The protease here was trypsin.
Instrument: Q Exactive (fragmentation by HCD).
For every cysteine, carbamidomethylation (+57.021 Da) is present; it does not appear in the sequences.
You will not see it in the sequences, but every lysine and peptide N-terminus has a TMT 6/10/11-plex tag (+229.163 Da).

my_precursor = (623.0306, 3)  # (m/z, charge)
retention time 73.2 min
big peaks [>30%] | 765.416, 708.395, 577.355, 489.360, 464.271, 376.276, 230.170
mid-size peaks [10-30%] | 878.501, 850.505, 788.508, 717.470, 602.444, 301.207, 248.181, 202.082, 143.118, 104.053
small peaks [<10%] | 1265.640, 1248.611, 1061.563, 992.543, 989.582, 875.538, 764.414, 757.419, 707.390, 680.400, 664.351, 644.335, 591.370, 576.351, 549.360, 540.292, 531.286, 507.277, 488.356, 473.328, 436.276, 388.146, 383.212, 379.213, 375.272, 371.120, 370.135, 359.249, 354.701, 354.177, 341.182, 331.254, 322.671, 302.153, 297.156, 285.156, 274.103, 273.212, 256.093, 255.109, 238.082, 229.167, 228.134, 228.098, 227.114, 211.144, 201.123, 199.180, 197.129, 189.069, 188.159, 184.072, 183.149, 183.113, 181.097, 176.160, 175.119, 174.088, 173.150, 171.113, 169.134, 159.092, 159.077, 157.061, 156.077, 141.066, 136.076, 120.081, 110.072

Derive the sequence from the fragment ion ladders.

Neutral mass 1866.070 Da (precursor m/z 623.0306, 3+).

y-ion ladder, read starting at the C-terminus, from H2O plus a proton (19.018):
y1 376.276: +357.258 = K(+229.16)
y2 489.360: +113.084 = L/I
y3 602.444: +113.084 = L/I
y4 717.470: +115.026 = D
y5 788.508: +71.038 = A
y6 875.538: +87.030 = S
y7 989.582: +114.044 = N
Between the last y ion and the whole peptide (MH+): 877.50 = a gap, left open

Reading the b ions from the N-terminus, with a proton (1.007) as the start:
b1 301.207: +300.200 = A with the terminal +229.16
b2 464.271: +163.064 = Y
b3 577.355: +113.084 = L/I
b4 708.395: +131.040 = M
b5 765.416: +57.021 = G
b6 878.501: +113.085 = L/I
b7 992.543: +114.042 = N
b ion 1265.640: +273.097 = maybe C(+57.02) + L/I, or S + W; order not shown
Mass difference, last b ion to MH+ minus H2O: 583.43 = a gap, left open

Peptide matched to the spectrum: AYLMGLNSADLLK, computed mass 1866.069 Da. The ladders do not distinguish L from I.

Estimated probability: 99%
Peak labels: {"765.416": "b5", "376.276": "y1", "489.360": "y2", "577.355": "b3", "708.395": "b4", "464.271": "b2", "230.170": "whole tag", "717.470": "y4", "602.444": "y3", "878.501": "b6", "301.207": "b1", "104.053": "imm. M", "202.082": "internal NS", "788.508": "y5", "850.505": "a6", "143.118": "internal GL-28", "549.360": "a3", "436.276": "a2", "1265.640": "b10", "992.543": "b7", "184.072": "internal NS-18", "171.113": "internal GL", "159.077": "internal SA", "274.103": "internal SAD", "680.400": "a4", "273.212": "a1", "174.088": "internal NS-28", "875.538": "y6", "256.093": "internal SAD-18", "388.146": "internal NSAD", "285.156": "internal GLN", "228.134": "internal LN", "136.076": "imm. Y", "1248.611": "b10-17", "989.582": "y7", "141.066": "internal SA-18", "1061.563": "b8-18", "189.069": "internal MG", "302.153": "internal LMG", "359.249": "y1-17"}